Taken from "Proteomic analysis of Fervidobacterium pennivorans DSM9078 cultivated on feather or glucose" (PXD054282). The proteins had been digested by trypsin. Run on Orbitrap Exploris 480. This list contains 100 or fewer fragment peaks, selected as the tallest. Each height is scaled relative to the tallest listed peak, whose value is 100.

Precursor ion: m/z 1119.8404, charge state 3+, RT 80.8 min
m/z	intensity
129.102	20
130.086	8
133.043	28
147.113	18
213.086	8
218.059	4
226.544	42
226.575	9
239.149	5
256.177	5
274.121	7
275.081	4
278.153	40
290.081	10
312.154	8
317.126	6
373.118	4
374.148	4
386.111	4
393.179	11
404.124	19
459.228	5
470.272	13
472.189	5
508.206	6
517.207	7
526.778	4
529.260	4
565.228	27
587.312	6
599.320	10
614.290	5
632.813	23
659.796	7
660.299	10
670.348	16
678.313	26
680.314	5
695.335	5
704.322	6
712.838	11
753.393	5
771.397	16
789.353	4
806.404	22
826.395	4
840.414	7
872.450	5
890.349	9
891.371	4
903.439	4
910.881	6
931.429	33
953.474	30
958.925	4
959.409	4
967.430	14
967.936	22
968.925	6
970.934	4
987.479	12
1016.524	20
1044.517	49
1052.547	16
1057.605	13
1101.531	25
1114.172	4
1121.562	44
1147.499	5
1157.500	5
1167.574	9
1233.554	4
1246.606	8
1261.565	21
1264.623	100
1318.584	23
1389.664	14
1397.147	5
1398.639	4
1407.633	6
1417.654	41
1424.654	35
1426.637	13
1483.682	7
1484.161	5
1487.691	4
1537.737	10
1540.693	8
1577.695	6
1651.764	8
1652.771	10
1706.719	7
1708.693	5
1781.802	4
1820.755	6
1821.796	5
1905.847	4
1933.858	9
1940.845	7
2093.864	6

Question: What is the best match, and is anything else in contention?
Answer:
#1 VRVDEATC(+57.02)IGC(+57.02)GVC(+57.02)ENLC(+57.02)PDVFKLGDDMK: 0.99

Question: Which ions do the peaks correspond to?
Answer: 129.102: y1-H2O, 130.086: y1-NH3, 133.043: imm(C(cam)), 147.113: y1, 213.086: int(PD), 218.059: int(GC(+57.02)), 239.149: b2-NH3, 256.177: b2, 274.121: int(C(+57.02)I), 275.081: int(GC(+57.02)G), 278.153: y2, 290.081: int(C(+57.02)E), 312.154: int(PDV), 317.126: int(C(+57.02)GV), 373.118: int(C(+57.02)PD), 374.148: int(GC(+57.02)GV), 386.111: int(C(+57.02)EN-H2O), 393.179: y3, 404.124: int(C(+57.02)EN), 470.272: b4, 472.189: int(C(+57.02)PDV), 508.206: y4, 517.207: int(C(+57.02)ENL), 526.778: y9²⁺, 565.228: y5, 599.320: b5, 632.813: y11²⁺, 659.796: b12²⁺, 660.299: y6-H2O, 670.348: b6, 678.313: y6, 704.322: y12-NH3²⁺, 712.838: y12²⁺, 753.393: b7-H2O, 771.397: b7, 789.353: b14²⁺, 806.404: y7, 826.395: y14²⁺, 903.439: a8, 910.881: b16²⁺, 931.429: b8, 953.474: y8, 958.925: b17-NH3²⁺, 967.430: b17²⁺, 967.936: b17²⁺ iso1, 970.934: y16²⁺, 1016.524: a9, 1044.517: b9, 1052.547: y9, 1101.531: b10, 1114.172: prec-NH3³⁺, 1157.500: y20²⁺, 1167.574: y10, 1246.606: y11-H2O, 1261.565: b11, 1264.623: y11, 1318.584: b12, 1389.664: a13, 1397.147: b24²⁺, 1407.633: y12-NH3, 1417.654: b13, 1424.654: y12, 1537.737: y13, 1540.693: b27²⁺, 1577.695: b14, 1651.764: y14, 1652.771: y14 iso1, 1706.719: b15, 1820.755: b16, 1905.847: a17, 1933.858: b17, 1940.845: y16, 2093.864: b18

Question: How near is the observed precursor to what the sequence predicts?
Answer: That is an error of +0.8 ppm, since the calculated m/z is 1119.8395.